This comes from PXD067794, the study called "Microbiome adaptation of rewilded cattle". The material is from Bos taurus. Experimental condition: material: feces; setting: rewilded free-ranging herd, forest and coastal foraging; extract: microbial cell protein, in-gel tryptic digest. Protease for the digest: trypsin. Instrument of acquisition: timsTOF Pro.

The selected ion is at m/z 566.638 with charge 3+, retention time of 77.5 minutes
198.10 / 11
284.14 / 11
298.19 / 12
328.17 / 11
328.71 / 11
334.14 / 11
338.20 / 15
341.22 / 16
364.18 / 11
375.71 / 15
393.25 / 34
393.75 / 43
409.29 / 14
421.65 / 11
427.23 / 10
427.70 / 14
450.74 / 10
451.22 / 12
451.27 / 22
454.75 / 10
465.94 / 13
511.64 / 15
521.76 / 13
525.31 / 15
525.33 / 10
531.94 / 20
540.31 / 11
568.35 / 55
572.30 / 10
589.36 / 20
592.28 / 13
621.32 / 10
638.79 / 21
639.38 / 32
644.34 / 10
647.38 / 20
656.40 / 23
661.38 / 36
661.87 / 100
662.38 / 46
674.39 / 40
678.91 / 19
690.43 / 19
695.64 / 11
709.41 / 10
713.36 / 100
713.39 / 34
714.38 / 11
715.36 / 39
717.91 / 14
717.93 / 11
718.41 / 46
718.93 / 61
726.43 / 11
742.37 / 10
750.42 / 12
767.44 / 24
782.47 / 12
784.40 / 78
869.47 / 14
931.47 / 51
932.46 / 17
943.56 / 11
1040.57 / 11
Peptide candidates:
  LNLLNAQFAFDLYR | 0.99
PTMs: none
Molecular formula: C80H120N20O21
Monoisotopic mass: 1696.8937 Da
Intensity explained: 29%
Cleavages seen: 7 of 13
Protein match: Serpin family D member 1 (SERPIND1, F6R4P6)
Protein positions: 193-206
Organism: Bos taurus
Order not fixed by the main ion series: L1-L3, L4-N5, F10-D11, L12-R14
Explained peaks:
198.10 / 11 (none)
284.14 / 11 (none)
298.19 / 12 (none)
328.17 / 11 (none)
328.71 / 11 (none)
334.14 / 11 (internal-AFD)
338.20 / 15 (none)
341.22 / 16 (b3)
364.18 / 11 (none)
375.71 / 15 (none)
393.25 / 34 (none)
393.75 / 43 (none)
409.29 / 14 (none)
421.65 / 11 (none)
427.23 / 10 (internal-LNAQ)
427.70 / 14 (none)
450.74 / 10 (none)
451.22 / 12 (none)
451.27 / 22 (y3)
454.75 / 10 (none)
465.94 / 13 (none)
511.64 / 15 (none)
521.76 / 13 (y8-NH3^2+)
525.31 / 15 (none)
525.33 / 10 (none)
531.94 / 20 (none)
540.31 / 11 (none)
568.35 / 55 (b5)
572.30 / 10 (none)
589.36 / 20 (none)
592.28 / 13 (none)
621.32 / 10 (none)
638.79 / 21 (none)
639.38 / 32 (b6)
644.34 / 10 (none)
647.38 / 20 (none)
656.40 / 23 (none)
661.38 / 36 (none)
661.87 / 100 (none)
662.38 / 46 (none)
674.39 / 40 (none)
678.91 / 19 (none)
690.43 / 19 (none)
695.64 / 11 (none)
709.41 / 10 (none)
713.36 / 100 (y5)
713.39 / 34 (none)
714.38 / 11 (none)
715.36 / 39 (none)
717.91 / 14 (none)
717.93 / 11 (none)
718.41 / 46 (none)
718.93 / 61 (none)
726.43 / 11 (none)
742.37 / 10 (none)
750.42 / 12 (b7-NH3)
767.44 / 24 (b7)
782.47 / 12 (none)
784.40 / 78 (y6)
869.47 / 14 (none)
931.47 / 51 (y7)
932.46 / 17 (none)
943.56 / 11 (none)
1040.57 / 11 (none)